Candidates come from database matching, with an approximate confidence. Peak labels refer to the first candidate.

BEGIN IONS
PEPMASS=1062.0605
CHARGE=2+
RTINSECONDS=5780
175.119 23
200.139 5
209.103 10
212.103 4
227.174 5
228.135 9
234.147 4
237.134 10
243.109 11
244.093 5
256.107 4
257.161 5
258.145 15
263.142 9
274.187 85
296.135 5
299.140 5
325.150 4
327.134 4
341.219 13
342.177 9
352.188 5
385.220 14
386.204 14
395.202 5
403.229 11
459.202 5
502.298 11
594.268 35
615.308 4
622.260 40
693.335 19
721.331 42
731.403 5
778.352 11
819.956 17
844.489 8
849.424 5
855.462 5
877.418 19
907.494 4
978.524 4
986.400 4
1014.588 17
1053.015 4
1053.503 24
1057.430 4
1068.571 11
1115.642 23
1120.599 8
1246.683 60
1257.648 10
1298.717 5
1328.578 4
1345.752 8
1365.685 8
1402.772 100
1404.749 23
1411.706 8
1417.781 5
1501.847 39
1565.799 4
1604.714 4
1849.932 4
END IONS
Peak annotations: 175.119 -> y1 +R, 274.187 -> y2 +V, 731.403 -> y7, 844.489 -> y8 +L, 1014.588 -> y10 +GL, 1115.642 -> y11 +T, 1246.683 -> y12 +M, 1345.752 -> y13 +V, 1402.772 -> y14 +G, 1501.847 -> y15 +V, 819.956 -> y16++ +H, 855.462 -> y17++ +A, 327.134 -> b2 +YY, 622.260 -> b5 +SAH, 721.331 -> b6 +V, 778.352 -> b7 +G, 877.418 -> b8 +V, 1849.932 -> b18, 257.161 -> y2-NH3, 299.140 -> a2, 594.268 -> a5, 693.335 -> a6, 849.424 -> a8, 209.103 -> internal AH, 227.174 -> internal LL, 237.134 -> internal HV, 244.093 -> internal AGD, 296.135 -> internal SAH, 395.202 -> internal SAHV, 459.202 -> internal YSAH
Best match: YYSAHVGVMTGLLTLAGDVR (90%)
Mods: none; Elemental formula: C95H151N25O28S; Monoisotopic mass: 2122.0881 Da; Precursor mass error: +8.6 ppm; Explained intensity: 69%; Cleavages seen: 13 of 19; Measured neutral mass: 2122.106 Da; Stretches of unproven order: G11-L12, T14-D18
Probable co-eluting peptide: QNVFDDFHAAAEYLVQQK, charge 2, m/z 1062.02; its peaks: 243.109 -> b2, 342.177 -> b3, 403.229 -> y3, 502.298 -> y4, 907.494 -> y7, 978.524 -> y8, 1120.599 -> y10

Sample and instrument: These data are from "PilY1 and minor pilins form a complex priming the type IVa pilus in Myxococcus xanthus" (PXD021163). Material from Myxococcus xanthus DK 1622 was analysed. Sample conditions: strain: DK1622 derivative. Cleavage enzyme: trypsin. MS/MS acquired on Q Exactive.